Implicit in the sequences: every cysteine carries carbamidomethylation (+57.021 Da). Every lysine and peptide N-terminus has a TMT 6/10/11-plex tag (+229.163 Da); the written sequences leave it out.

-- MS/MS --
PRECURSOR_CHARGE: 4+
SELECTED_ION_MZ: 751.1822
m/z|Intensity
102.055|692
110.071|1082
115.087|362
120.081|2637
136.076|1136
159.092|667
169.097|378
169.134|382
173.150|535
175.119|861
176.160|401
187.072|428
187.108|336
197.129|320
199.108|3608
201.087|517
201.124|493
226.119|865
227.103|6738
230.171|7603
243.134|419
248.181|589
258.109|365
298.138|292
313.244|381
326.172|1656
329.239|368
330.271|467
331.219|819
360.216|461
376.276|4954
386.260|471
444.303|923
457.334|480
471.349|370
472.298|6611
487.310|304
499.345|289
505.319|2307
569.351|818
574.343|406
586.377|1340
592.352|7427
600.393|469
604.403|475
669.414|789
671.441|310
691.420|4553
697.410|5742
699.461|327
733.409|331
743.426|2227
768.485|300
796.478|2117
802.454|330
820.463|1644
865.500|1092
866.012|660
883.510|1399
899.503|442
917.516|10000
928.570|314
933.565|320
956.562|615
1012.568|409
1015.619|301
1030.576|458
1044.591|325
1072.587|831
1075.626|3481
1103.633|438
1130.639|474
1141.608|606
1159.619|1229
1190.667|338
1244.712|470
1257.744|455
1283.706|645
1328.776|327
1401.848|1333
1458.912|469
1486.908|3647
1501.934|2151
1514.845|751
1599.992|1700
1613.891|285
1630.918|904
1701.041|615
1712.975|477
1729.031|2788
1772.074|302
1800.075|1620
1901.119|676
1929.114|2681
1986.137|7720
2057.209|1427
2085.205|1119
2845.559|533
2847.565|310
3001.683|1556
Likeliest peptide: ELPQVSFVKLEAEGVPEVSEK
Confidence in the match: near certain, 99%
Not ruled out: nothing close
Formula: C128[13C]12H228N27[15N]3O41
Monoisotopic mass: 3000.6992 Da
Matched intensity: 77%
Organism: Homo sapiens
Assigned peaks: Imm-E at 102.055 | Imm-F at 120.081 | VS-H2O internal at 169.097 | VP-CO internal at 169.134 | EG internal at 187.072 | VS internal at 187.108 | VP internal at 197.129 | PE-CO internal at 199.108 | EA internal at 201.087 | PQ internal at 226.119 | PE internal at 227.103 | whole tag at 230.171 | LE internal at 243.134 | AEG internal at 258.109 | VPE internal at 326.172 | a1 at 331.219 | y1 at 376.276 | a2 at 444.303 | VK internal at 457.334 | KL internal at 471.349 | b2 at 472.298 | y2-H2O at 487.310 | y2 at 505.319 | b3 at 569.351 | y3-H2O at 574.343 | y3 at 592.352 | KLE internal at 600.393 | FVK internal at 604.403 | a4 at 669.414 | y4 at 691.420 | b4 at 697.410 | VKLE internal at 699.461 | a5 at 768.485 | b5 at 796.478 | y5-H2O at 802.454 | y5 at 820.463 | b6-H2O at 865.500 | b6 at 883.510 | y6-H2O at 899.503 | y6 at 917.516 | b7-H2O at 1012.568 | b7 at 1030.576 | y16^2+ at 1103.633 | a9 at 1458.912 | b9 at 1486.908 | b10 at 1599.992 | a11 at 1701.041 | b11 at 1729.031 | a12 at 1772.074 | b12 at 1800.075 | a13 at 1901.119 | b13 at 1929.114 | b14 at 1986.137 | a15 at 2057.209 | b15 at 2085.205

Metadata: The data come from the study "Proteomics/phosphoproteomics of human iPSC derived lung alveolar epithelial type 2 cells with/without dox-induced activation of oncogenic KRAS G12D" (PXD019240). The biological source of the sample is Homo sapiens. Sample conditions: strain: iPSC line with NKX2-1 GFP and SFTPC tdTomato reporters; material: iPSC-derived alveolar epithelial type 2 cells; genotype: doxycycline-inducible KRAS G12D in AAVS1; extract: whole proteome; tmt mix: doxycycline vs vehicle. Peptides were produced with trypsin as the protease. The mass spectrometer was Q Exactive HF-X. Fragment peaks have been charge-reduced to 1+ wherever their charge could be determined.